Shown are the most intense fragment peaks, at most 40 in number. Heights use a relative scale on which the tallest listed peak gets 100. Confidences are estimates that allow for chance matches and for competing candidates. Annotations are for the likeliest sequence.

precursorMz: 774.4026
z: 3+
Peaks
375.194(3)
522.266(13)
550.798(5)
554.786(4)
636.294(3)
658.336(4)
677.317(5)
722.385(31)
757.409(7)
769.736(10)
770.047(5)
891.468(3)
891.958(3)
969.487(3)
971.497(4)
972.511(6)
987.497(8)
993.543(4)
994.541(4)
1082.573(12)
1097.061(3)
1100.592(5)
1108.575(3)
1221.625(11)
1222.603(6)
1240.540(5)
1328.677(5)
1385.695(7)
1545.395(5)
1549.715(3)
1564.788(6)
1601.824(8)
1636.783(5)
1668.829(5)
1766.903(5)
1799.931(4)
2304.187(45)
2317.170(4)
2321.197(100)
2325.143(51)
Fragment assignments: 375.194 -> y3 | 522.266 -> y4 | 550.798 -> b10^2+ | 658.336 -> b6 | 722.385 -> y6 | 757.409 -> b7 | 891.468 -> b16-H2O^2+ | 891.958 -> b16-NH3^2+ | 969.487 -> b9-H2O | 987.497 -> b9 | 993.543 -> y8 | 994.541 -> y8 isotope | 1082.573 -> b10-H2O | 1097.061 -> y19^2+ | 1100.592 -> b10 | 1221.625 -> y10 | 1328.677 -> b12 | 1385.695 -> b13 | 1564.788 -> y13 | 1668.829 -> b15-H2O | 1799.931 -> b16 | 2321.197 -> precursor
First choice: KDEIATVETINNGK[hydroxyisobutyryl]SIFEAR (highly likely, 90%)
Elemental formula: C100H165N27O36
Theoretical neutral mass: 2320.1911 Da
Cleavages seen: 10 of 19

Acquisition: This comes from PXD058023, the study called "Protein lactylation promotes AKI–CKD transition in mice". In terms of species, the sample is from Mus musculus. The sample: material: kidney. Protease: trypsin. Data were collected on timsTOF Pro. Note that fragments of known charge are reported as if singly charged.